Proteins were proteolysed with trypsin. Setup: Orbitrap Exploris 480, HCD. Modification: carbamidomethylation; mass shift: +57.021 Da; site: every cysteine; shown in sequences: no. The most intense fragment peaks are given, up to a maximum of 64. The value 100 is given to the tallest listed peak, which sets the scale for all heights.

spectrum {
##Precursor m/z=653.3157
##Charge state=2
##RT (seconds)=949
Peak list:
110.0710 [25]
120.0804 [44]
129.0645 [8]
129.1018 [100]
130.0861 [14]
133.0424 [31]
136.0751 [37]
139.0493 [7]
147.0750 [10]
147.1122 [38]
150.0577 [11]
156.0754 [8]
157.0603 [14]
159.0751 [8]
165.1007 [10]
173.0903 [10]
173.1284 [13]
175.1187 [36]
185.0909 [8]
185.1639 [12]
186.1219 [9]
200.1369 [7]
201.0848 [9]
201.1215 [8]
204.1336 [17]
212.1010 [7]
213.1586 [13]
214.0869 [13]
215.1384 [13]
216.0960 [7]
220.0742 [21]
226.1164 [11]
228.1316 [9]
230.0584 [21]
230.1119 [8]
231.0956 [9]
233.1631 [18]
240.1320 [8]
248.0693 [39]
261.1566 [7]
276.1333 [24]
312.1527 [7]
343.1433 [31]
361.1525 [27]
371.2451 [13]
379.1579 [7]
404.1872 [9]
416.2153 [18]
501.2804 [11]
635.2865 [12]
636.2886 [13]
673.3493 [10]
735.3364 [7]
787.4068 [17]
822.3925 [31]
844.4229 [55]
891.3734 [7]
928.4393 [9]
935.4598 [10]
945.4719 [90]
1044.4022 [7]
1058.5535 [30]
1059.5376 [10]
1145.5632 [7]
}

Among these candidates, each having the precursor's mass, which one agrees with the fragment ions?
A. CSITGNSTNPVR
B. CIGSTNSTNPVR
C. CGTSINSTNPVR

CSITGNSTNPVR, choice A. Matched b and y ions per candidate: 7 for A, 4 for B and 4 for C.

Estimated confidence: very strong, 99%
Fragment assignments: 945.47 [y9], 844.42 [y8], 248.07 [b2], 175.12 [y1], 343.14 [b3-H2O], 133.04 [a1], 1058.55 [y10], 361.15 [b3], 220.07 [a2], 230.06 [b2-H2O], 787.41 [y7], 928.44 [y9-NH3]